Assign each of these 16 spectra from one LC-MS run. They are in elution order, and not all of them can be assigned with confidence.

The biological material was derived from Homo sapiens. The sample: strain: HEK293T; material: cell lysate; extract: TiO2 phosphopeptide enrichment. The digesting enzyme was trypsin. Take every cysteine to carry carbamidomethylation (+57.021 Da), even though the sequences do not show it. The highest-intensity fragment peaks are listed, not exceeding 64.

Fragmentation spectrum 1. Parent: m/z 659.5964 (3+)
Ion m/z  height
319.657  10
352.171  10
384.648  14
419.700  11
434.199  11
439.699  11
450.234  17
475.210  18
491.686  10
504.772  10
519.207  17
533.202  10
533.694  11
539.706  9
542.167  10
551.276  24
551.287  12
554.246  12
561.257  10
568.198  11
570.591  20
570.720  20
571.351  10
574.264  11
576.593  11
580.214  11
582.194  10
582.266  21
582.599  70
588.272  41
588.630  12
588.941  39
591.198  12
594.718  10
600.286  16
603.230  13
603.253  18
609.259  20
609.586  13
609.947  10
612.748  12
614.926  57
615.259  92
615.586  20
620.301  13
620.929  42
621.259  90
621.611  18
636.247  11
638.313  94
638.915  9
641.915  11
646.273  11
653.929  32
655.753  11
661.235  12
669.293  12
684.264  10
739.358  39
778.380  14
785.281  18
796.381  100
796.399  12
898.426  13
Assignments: 319.657 y6++; 450.234 y4; 491.686 b9-H3PO4++; 551.276 y5; 570.720 b11-H3PO4++; 582.194 b10-H2O++; 591.198 b10++; 620.301 y6-H2O; 638.313 y6; 661.235 b12-H2O++; 739.358 y7; 778.380 y8-H2O; 785.281 b7; 796.381 y8
Possible peptides:
1) SRTGS(ph)ESS(ph)QTGTSTTSSR, less likely, 30%
2) S(ph)RTGSESS(ph)QTGTSTTSSR, less likely, 20%
3) SRTGSES(ph)S(ph)QTGTSTTSSR, less likely, 15%
4) SRT(ph)GSESS(ph)QTGTSTTSSR, less likely, 10%

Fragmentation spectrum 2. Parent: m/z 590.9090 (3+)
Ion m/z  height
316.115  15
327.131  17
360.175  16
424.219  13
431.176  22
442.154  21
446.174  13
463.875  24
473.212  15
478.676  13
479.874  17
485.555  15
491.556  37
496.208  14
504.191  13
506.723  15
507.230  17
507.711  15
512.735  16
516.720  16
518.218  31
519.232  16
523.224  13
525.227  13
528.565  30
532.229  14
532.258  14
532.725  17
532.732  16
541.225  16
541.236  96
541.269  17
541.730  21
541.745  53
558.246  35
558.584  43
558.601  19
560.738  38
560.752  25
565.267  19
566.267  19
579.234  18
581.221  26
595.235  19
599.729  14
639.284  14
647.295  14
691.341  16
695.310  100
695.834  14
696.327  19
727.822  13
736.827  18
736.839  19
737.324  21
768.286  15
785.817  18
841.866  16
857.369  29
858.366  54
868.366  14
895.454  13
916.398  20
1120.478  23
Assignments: 463.875 y13+++; 525.227 y9++; 558.246 precursor-H3PO4+++; 558.584 precursor-H3PO4+++ iso1; 560.738 y10++; 695.310 y13++; 736.827 y14-H3PO4++; 737.324 y14-H3PO4++ iso1; 785.817 y14++; 868.366 b9-H3PO4; 1120.478 y10
Possible peptides:
1) AET(ph)PTAAEDDNEGDKK, highly likely, 90%
Precursor error: +3.3 ppm
Cleavages seen: 4 of 15
Source protein: Eukaryotic translation initiation factor 5B (EIF5B, O60841)
Position in protein: 299-314
Organism: Homo sapiens
Order not shown by the fragments: A1-E2, P4-A6, E8-K16

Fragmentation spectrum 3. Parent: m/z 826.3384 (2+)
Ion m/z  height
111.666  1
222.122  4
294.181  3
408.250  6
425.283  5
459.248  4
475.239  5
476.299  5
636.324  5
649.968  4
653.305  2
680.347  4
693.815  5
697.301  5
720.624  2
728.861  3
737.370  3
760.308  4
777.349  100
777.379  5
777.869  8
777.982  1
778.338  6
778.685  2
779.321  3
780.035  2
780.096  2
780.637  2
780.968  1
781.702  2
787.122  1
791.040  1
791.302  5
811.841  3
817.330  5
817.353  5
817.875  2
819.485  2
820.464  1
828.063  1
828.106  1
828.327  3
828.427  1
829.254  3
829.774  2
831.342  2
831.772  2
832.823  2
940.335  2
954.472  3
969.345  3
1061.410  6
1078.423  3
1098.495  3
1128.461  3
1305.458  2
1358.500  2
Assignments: 760.308 b6; 777.349 precursor-H3PO4++; 791.302 y6; 817.330 precursor-H2O++; 1078.423 y9; 1305.458 b10; 1358.500 y11
Possible peptides:
1) RHLS(ph)EGTNSY(ph)ATR, more likely than not, 70%
2) RHLSEGT(ph)NSY(ph)ATR, less likely, 10%
Source protein: MORC family CW-type zinc finger protein 3 (MORC3, Q14149)
Position in protein: 511-523
Organism: Homo sapiens

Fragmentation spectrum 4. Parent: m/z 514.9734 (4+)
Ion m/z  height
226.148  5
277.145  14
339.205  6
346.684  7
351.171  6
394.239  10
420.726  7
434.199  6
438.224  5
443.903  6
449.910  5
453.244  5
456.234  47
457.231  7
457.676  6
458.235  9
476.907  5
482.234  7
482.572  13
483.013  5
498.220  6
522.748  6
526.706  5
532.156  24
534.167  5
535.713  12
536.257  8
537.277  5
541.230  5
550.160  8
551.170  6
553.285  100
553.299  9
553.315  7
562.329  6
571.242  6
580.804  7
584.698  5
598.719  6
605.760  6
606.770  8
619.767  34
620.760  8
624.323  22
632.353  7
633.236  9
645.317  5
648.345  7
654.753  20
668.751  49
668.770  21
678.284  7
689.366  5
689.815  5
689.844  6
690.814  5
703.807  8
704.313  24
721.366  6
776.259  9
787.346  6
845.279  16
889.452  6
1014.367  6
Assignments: 277.145 y5++; 438.224 y4-H2O; 456.234 y4; 532.156 b5-H2O; 535.713 b10-H3PO4++; 536.257 y5-NH3; 550.160 b5; 553.285 y5; 562.329 PKPAPA internal; 584.698 b10++; 619.767 b12-H3PO4++; 624.323 y6; 633.236 b11++; 668.751 b12++; 678.284 b7-H3PO4; 703.807 b14-H3PO4++; 721.366 y7; 776.259 b7; 845.279 b8-H3PO4; 889.452 y9
Possible peptides:
1) HASSS(ph)PES(ph)PKPAPAPGSHR, about even, 40%
2) HAS(ph)SSPES(ph)PKPAPAPGSHR, about even, 40%
3) HASS(ph)SPES(ph)PKPAPAPGSHR, less likely, 10%
Source protein: Serine/arginine repetitive matrix protein 2 (SRRM2, Q9UQ35)
Position in protein: 433-451
Organism: Homo sapiens

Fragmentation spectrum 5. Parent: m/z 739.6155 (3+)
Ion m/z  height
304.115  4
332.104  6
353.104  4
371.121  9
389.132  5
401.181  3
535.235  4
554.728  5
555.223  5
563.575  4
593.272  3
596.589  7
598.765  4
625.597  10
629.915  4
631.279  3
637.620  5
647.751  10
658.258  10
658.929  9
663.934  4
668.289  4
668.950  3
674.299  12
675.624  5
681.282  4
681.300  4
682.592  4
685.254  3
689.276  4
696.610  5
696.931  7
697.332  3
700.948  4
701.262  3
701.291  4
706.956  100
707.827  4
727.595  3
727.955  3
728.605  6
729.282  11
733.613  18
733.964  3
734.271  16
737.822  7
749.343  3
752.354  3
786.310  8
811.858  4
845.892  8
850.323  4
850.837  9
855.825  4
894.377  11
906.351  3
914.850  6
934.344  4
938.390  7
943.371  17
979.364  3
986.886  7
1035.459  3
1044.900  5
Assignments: 304.115 a3; 332.104 b3; 371.121 b4-H2O; 389.132 b4; 554.728 y8++; 598.765 y10-H3PO4++; 647.751 y10++; 658.258 y16+++; 689.276 b12-NH3++; 706.956 precursor-H3PO4+++; 729.282 y11++; 733.613 precursor-H2O+++; 786.310 y12++; 850.323 y13++; 894.377 y15-H3PO4++; 906.351 y14-NH3++; 914.850 y14++; 934.344 y15-H2O++; 943.371 y15++; 986.886 y16++
Possible peptides:
1) (ac)-SDSGEQNYGERESRS(ph)AS(ph)R, less likely, 30%
2) (ac)-SDSGEQNYGERES(ph)RS(ph)ASR, less likely, 30%
3) (ac)-SDSGEQNYGERES(ph)RSAS(ph)R, less likely, 25%
Source protein: Transformer-2 protein homolog beta (TRA2B, P62995)
Position in protein: 2-19
Organism: Homo sapiens

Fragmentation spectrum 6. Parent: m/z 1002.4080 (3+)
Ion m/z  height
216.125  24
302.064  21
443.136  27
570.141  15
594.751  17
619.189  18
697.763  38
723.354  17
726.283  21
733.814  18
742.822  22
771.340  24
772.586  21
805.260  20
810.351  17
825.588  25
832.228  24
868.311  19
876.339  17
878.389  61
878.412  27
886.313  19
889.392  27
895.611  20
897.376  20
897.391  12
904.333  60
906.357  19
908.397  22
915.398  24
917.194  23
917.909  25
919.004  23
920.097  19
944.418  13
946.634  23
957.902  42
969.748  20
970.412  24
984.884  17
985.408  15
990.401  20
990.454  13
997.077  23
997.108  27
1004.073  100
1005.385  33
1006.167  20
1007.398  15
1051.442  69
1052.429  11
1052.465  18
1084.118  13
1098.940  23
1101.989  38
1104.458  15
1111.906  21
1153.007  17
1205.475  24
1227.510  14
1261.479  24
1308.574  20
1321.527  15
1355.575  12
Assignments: 805.260 b8; 810.351 y8; 876.339 a9; 886.313 b9-H2O; 897.376 y9; 904.333 b9; 969.748 precursor-H3PO4+++; 1005.385 b10; 1051.442 y21++
Possible peptides:
1) S(ph)SSTSSSTVTSSAGSEQQNQSSSGSESTDK, less likely, 20%
2) SSSTS(ph)SSTVTSSAGSEQQNQSSSGSESTDK, less likely, 10%
3) SSS(ph)TSSSTVTSSAGSEQQNQSSSGSESTDK, less likely, 10%
4) SS(ph)STSSSTVTSSAGSEQQNQSSSGSESTDK, less likely, 5%

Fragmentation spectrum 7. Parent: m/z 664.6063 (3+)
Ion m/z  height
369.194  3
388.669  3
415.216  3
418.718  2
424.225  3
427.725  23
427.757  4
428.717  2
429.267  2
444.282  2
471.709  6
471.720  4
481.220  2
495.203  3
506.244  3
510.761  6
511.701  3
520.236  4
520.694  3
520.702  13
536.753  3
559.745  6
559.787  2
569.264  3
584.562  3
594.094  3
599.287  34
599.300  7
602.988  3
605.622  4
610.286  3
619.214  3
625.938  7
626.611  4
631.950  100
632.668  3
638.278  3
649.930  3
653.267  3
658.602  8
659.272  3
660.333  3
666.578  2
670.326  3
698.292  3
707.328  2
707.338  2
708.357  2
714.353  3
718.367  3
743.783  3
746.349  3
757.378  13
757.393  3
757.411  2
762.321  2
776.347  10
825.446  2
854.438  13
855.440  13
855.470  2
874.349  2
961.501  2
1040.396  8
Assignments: 369.194 b3; 388.669 b8-H3PO4++; 418.718 y8-H2O++; 427.725 y8++; 506.244 b4; 510.761 y10-H3PO4++; 520.702 b10-H3PO4++; 559.745 y10++; 631.950 precursor-H3PO4+++; 658.602 precursor-H2O+++; 660.333 y6; 707.328 b7; 743.783 y14++; 757.378 y7; 776.347 b8-H3PO4; 854.438 y8; 855.440 y8 iso1; 1040.396 b10-H3PO4
Possible peptides:
1) RPDHSGGS(ph)PS(ph)PPTSEPAR, highly likely, 85%
Precursor error: +1.8 ppm
Cleavages seen: 7 of 17
Source protein: Smad nuclear-interacting protein 1 (SNIP1, Q8TAD8)
Position in protein: 45-62
Organism: Homo sapiens
Order not shown by the fragments: R1-D3, S5-G7, P9-S10, T13-R18

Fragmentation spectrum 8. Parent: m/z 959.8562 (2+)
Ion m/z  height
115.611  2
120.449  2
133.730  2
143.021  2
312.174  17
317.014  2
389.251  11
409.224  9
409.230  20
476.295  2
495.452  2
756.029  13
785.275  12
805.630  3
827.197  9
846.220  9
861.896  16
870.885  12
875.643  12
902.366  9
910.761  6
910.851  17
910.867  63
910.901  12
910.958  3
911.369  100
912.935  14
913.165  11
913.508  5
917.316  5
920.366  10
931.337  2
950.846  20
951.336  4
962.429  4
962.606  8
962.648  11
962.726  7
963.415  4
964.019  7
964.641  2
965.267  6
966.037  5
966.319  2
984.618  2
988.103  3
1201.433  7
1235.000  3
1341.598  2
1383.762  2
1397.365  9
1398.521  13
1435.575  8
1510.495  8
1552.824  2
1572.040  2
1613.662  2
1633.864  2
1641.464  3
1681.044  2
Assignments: 312.174 y2; 409.230 y3; 910.867 precursor-H3PO4++; 911.369 precursor-H3PO4++ iso1; 931.337 y16++; 950.846 precursor-H2O++; 951.336 precursor-NH3++; 1397.365 b13; 1435.575 y12; 1510.495 b14
Possible peptides:
1) GSS(ph)DGRGSDSES(ph)DLPHR, less likely, 15%
2) GSS(ph)DGRGS(ph)DSESDLPHR, less likely, 15%
3) GSS(ph)DGRGSDS(ph)ESDLPHR, less likely, 15%
4) GS(ph)SDGRGSDSES(ph)DLPHR, less likely, 10%

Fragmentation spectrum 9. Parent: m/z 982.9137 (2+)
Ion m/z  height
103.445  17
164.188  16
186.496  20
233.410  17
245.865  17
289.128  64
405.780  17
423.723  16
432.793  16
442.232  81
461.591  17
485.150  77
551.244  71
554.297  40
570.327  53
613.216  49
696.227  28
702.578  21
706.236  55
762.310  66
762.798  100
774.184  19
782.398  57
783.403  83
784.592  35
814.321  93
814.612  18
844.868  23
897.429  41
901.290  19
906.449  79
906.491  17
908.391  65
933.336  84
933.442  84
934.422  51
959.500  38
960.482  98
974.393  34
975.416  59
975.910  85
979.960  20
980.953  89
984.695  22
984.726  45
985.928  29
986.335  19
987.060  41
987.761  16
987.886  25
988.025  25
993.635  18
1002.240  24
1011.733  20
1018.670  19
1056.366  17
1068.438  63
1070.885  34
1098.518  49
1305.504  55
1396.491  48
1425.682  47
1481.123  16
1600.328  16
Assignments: 442.232 b4; 570.327 b5; 706.236 y4; 762.310 y11++; 782.398 b7; 897.429 b8; 974.393 precursor-NH3++
Possible peptides:
1) ALEQKPDDAQYY(ph)CQR, more likely than not, 80%
2) ALEQKPDDAQY(ph)YCQR, less likely, 10%
Source protein: Protein SGT1 homolog (SUGT1, Q9Y2Z0)
Position in protein: 37-51
Organism: Homo sapiens

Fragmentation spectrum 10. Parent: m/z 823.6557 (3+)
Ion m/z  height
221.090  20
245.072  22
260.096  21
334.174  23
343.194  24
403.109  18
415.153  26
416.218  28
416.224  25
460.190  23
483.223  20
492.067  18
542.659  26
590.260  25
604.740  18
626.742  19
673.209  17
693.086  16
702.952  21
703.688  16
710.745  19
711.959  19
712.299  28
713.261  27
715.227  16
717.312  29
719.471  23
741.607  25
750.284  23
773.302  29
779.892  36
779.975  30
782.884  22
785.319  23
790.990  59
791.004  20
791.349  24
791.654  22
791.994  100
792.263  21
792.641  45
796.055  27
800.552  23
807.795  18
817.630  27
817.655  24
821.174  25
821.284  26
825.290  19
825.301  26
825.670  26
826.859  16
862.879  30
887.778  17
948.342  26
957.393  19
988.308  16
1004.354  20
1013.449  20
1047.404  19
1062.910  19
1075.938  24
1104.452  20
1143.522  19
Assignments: 221.090 b2; 334.174 b3; 415.153 y3; 750.284 y18+++; 790.990 precursor-H3PO4+++; 817.655 precursor-H2O+++; 1004.354 y16++; 1062.910 b18-NH3++; 1075.938 y18-H3PO4++; 1104.452 y19-H3PO4++
Possible peptides:
1) YGLQDSDEEEEEHPS(ph)KTST(ph)K, less likely, 25%
2) YGLQDSDEEEEEHPS(ph)KTS(ph)TK, less likely, 20%
3) YGLQDSDEEEEEHPS(ph)KT(ph)STK, less likely, 10%
4) YGLQDS(ph)DEEEEEHPS(ph)KTSTK, less likely, 5%

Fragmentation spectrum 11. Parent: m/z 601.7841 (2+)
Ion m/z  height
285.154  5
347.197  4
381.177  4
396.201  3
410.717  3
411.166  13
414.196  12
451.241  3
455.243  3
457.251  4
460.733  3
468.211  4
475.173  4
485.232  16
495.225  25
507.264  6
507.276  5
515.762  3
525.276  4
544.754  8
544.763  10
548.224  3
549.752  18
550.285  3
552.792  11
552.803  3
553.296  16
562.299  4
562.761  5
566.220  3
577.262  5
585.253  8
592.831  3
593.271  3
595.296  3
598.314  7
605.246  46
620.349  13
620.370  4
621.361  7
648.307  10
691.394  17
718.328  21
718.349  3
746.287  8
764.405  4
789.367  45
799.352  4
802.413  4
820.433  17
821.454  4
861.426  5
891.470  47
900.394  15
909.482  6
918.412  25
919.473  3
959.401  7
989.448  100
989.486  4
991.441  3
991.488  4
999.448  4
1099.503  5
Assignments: 285.154 b3; 410.717 y8-H3PO4++; 411.166 y3; 414.196 b4; 468.211 b5-NH3; 475.173 LGHS(ph) internal; 485.232 b5; 495.225 y9++; 507.264 y5-H3PO4; 544.763 y10++; 548.224 y4; 552.792 precursor-H3PO4++; 593.271 precursor-NH3++; 598.314 b6; 605.246 y5; 620.349 y6-H3PO4; 691.394 y7-H3PO4; 718.328 y6; 789.367 y7; 820.433 y8-H3PO4; 861.426 b9-H3PO4; 891.470 y9-H3PO4; 900.394 y8-H2O; 918.412 y8; 959.401 b9; 989.448 y9
Possible peptides:
1) NVAEALGHS(ph)PK, almost certain, 99%
Precursor error: +3.7 ppm
Cleavages seen: 9 of 10
Source protein: Interferon regulatory factor 2-binding protein 1 (IRF2BP1, Q8IU81)
Position in protein: 428-438
Organism: Homo sapiens
Order not shown by the fragments: P10-K11

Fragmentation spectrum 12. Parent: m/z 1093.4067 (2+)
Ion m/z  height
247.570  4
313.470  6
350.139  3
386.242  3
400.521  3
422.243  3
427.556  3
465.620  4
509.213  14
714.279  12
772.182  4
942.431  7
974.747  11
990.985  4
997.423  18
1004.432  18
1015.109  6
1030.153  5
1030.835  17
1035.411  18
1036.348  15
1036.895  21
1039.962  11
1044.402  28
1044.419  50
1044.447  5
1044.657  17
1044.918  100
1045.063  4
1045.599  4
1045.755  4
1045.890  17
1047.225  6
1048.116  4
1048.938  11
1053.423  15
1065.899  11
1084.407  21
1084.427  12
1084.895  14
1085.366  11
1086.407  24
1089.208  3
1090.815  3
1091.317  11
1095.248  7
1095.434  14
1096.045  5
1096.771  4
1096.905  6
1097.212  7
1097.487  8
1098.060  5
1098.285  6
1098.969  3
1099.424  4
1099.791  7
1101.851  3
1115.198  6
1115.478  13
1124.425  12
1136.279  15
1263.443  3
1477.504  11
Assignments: 509.213 b4; 1044.419 precursor-H3PO4++; 1044.447 y9; 1044.918 precursor-H3PO4++ iso1; 1084.407 precursor-H2O++; 1084.895 precursor-NH3++; 1097.487 y10-H2O; 1115.478 y10; 1477.504 b13-H3PO4
Possible peptides:
1) HQQDS(ph)DLS(ph)AACSDADLHR, less likely, 30%
2) HQQDS(ph)DLSAACS(ph)DADLHR, less likely, 25%

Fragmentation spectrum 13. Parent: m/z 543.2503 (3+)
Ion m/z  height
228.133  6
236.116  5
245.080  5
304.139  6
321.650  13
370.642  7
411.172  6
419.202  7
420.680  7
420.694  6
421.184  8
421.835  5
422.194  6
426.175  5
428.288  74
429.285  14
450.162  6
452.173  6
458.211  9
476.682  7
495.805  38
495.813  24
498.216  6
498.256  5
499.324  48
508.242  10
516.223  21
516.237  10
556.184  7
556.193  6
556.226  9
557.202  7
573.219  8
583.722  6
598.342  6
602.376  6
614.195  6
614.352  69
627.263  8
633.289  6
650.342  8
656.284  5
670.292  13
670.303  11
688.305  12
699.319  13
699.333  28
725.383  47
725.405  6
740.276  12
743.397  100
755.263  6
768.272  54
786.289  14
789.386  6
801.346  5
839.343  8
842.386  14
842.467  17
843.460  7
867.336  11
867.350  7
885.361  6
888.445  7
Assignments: 245.080 ED internal; 428.288 y4; 499.324 y5; 516.223 b10-H3PO4++; 556.193 PHS(ph)PG internal; 614.195 b5-H2O; 614.352 y6; 650.342 y13-H3PO4++; 688.305 b7-H3PO4; 699.333 y13++; 725.383 y7-H2O; 743.397 y7; 768.272 b7-H2O; 786.289 b7; 842.467 y8; 867.336 b8-H2O; 885.361 b8
Possible peptides:
1) ETPHS(ph)PGVEDAPIAK, highly likely, 90%
Precursor error: +0.0 ppm
Cleavages seen: 6 of 14
Source protein: LIM domain and actin-binding protein 1 (LIMA1, Q9UHB6)
Position in protein: 486-500
Organism: Homo sapiens
Order not shown by the fragments: E1-T2, P3-G7, P12-K15

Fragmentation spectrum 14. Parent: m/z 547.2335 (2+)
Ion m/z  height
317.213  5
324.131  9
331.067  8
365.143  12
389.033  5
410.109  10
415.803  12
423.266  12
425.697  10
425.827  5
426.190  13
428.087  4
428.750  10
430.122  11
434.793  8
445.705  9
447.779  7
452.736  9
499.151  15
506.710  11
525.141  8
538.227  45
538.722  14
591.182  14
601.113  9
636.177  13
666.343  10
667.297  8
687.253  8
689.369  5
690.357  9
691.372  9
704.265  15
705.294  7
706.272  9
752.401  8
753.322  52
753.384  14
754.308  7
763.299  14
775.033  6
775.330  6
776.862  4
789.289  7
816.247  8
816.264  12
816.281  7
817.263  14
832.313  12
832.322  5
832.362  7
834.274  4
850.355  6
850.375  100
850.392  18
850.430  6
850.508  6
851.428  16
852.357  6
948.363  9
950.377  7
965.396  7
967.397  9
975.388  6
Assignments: 423.266 y3; 425.697 y6++; 538.227 precursor-H2O++; 538.722 precursor-NH3++; 591.182 PSY(ph)Y internal; 753.322 y5; 816.264 b6-H2O; 832.362 y6-H2O; 834.274 b6; 850.375 y6; 948.363 y7-NH3; 965.396 y7
Possible peptides:
1) QDPSY(ph)YLK, highly likely, 90%
2) QDPSYY(ph)LK, less likely, 5%
Precursor error: -0.4 ppm
Cleavages seen: 5 of 7
Source protein: RING-type E3 ubiquitin-protein ligase PPIL2 (PPIL2, Q13356)
Position in protein: 191-198
Organism: Homo sapiens
Order not shown by the fragments: S4-Y5, L7-K8

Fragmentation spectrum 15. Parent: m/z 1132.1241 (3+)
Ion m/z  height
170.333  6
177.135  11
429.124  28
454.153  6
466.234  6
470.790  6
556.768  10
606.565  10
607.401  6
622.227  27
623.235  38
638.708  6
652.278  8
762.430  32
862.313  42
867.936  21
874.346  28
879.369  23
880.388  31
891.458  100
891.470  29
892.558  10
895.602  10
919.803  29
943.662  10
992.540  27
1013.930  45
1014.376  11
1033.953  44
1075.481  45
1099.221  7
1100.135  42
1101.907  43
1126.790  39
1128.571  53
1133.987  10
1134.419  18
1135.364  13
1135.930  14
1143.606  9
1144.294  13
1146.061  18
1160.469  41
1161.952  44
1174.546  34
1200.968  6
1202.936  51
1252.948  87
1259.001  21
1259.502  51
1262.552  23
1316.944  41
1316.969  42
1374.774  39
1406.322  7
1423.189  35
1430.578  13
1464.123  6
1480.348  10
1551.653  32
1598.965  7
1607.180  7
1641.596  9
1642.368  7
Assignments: 622.227 b5; 879.369 b7; 891.458 y7; 1075.481 b9; 1200.968 y20-H2O++; 1202.936 b20++; 1316.969 b22++; 1430.578 y24++
Possible peptides:
1) FEEESKEPVADEEEEDS(ph)DDDVEPITEFR, highly likely, 90%
Precursor error: +1.4 ppm
Cleavages seen: 7 of 27
Source protein: Methylosome subunit pICln (CLNS1A, P54105)
Position in protein: 86-113
Organism: Homo sapiens
Order not shown by the fragments: F1-E4, K6-E7, P8-V9, A10-D20, P23-R28

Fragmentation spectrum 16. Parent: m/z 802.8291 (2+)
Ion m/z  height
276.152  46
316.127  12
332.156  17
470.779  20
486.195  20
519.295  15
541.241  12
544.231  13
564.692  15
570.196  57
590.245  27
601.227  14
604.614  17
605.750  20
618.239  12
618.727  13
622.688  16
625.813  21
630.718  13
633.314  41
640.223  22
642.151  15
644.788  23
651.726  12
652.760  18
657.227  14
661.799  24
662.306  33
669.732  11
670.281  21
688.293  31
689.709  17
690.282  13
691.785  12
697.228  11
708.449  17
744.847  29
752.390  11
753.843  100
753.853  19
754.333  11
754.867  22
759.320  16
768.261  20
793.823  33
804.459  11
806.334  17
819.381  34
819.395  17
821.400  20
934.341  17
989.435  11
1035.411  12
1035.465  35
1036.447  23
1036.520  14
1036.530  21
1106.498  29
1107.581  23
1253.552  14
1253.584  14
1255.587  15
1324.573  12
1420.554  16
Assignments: 276.152 y2; 570.196 b5; 633.314 y5; 657.227 b6; 661.799 y11-H3PO4++; 662.306 y11-H3PO4++ iso1; 688.293 b7-H3PO4; 753.843 precursor-H3PO4++; 759.320 y12++; 768.261 b7-H2O; 793.823 precursor-H2O++; 819.395 y6; 1035.465 y8; 1106.498 y9; 1253.584 y10; 1420.554 y11
Possible peptides:
1) SPS(ph)FASEWDEIEK, more likely than not, 70%
2) S(ph)PSFASEWDEIEK, less likely, 25%
Source protein: Ankyrin repeat and SAM domain-containing protein 1A (ANKS1A, Q92625)
Position in protein: 661-673
Organism: Homo sapiens